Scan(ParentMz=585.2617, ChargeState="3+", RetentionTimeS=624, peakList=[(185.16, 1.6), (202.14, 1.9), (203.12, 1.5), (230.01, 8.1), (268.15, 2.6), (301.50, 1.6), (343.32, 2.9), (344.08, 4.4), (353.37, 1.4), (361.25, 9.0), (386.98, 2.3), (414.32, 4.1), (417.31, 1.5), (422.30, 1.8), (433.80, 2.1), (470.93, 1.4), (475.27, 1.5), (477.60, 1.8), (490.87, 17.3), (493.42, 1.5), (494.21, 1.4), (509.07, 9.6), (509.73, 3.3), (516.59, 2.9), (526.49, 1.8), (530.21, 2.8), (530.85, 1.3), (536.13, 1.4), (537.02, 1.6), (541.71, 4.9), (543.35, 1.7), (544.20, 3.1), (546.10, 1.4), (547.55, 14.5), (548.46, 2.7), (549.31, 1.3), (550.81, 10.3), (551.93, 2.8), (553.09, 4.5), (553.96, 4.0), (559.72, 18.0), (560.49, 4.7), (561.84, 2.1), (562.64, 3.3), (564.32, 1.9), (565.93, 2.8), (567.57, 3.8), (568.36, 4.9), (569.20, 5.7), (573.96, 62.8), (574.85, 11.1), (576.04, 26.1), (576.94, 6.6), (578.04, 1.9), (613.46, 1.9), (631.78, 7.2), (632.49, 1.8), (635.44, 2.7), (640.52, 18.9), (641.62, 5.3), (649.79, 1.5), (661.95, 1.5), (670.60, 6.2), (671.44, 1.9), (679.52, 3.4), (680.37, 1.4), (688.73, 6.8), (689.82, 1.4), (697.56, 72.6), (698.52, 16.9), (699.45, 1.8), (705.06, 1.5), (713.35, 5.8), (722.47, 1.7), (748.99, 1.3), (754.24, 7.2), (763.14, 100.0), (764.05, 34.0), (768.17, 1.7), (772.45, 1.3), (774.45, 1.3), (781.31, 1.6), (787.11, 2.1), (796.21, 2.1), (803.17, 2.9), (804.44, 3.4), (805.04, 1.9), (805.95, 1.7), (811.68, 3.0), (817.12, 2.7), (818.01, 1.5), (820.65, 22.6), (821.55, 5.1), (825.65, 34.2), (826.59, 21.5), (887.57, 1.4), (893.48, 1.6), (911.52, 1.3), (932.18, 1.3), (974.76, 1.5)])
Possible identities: {"NDMNEGLHAHSSWQK": "very high, 99%"}
PTMs: none
Precursor mass error: -0.3 ppm
Source protein: Trans-sialidase (Tb09.211.4510, Q38D60)
Protein positions: 263-277
Order not fixed by the main ion series: G6-L7, H8-H10, S11-Q14
Ion assignments: 763.14 is y13^2 | 697.56 is y12^2 | 576.04 is y10^2 | 820.65 is y14^2 | 640.52 is y11^2 | 490.87 is y8^2 | 547.55 is y9^2 or y14^3 | 509.07 is y13^3 | 361.25 is b3 | 230.01 is b2 | 344.08 is b3-NH3 | 804.44 is b14^2 | 635.44 is y5

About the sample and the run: Sample from Trypanosoma brucei brucei TREU927. Conditions of this sample: strain: TREU927; material: affinity-purified mitoribosomal small subunit assembly intermediate. Digestion protease: trypsin. Instrument: LTQ Orbitrap Elite. MS2 resolution: low (0.5 m/z tolerance).